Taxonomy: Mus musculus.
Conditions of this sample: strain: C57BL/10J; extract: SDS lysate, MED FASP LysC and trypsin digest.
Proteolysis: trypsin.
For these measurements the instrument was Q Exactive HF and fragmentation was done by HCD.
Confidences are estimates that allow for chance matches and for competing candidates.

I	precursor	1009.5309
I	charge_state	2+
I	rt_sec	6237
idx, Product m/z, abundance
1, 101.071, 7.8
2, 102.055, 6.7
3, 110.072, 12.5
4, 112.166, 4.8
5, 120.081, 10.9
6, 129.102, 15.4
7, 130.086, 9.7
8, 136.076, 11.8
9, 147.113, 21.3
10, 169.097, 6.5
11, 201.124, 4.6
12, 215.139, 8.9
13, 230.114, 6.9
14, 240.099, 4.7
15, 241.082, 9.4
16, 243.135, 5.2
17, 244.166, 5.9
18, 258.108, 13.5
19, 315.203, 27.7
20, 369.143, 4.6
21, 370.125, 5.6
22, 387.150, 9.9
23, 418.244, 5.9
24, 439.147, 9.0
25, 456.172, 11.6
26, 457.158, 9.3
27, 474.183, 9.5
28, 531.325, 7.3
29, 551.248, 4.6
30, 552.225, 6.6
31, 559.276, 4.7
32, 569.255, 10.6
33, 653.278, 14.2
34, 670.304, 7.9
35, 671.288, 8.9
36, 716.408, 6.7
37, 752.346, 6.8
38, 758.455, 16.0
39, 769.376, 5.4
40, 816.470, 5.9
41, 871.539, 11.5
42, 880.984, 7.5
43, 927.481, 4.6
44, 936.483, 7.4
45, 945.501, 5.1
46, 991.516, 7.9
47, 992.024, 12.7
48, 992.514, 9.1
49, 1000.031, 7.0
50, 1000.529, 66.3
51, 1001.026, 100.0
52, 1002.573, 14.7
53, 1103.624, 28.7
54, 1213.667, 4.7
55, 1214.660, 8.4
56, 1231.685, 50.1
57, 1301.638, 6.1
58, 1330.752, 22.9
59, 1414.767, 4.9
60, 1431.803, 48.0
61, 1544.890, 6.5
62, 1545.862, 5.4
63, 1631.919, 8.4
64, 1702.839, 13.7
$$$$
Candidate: QEESITVQTMINILRDK (0.99)
Mods: none
Mass error: -2.1 ppm
Matched intensity: 77%
From protein: Secernin-1 (Scrn1, Q9CZC8)
Taxon: Mus musculus
Identified fragments:
mz,ion
147.113,y1
418.244,y3
531.325,y4
758.455,y6
871.539,y7
1002.573,y8
1103.624,y9
1231.685,y10
1330.752,y11
1431.803,y12
716.408,y12++
1544.890,y13
1631.919,y14
816.470,y14++
880.984,y15++
945.501,y16++
258.108,b2
387.150,b3
474.183,b4
936.483,b16++
129.102,y1-H2O
130.086,y1-NH3
1213.667,y10-H2O
1214.660,y10-NH3
1414.767,y12-NH3
240.099,b2-H2O
241.082,b2-NH3
369.143,b3-H2O
370.125,b3-NH3
456.172,b4-H2O
457.158,b4-NH3
569.255,b5-H2O
670.304,b6-H2O
671.288,b6-NH3
769.376,b7-H2O
927.481,b16-H2O++
101.071,a1
230.114,a2
1000.529,prec-H2O++
1001.026,prec-NH3++
201.124,int. SI
215.139,int. IT
102.055,Imm-E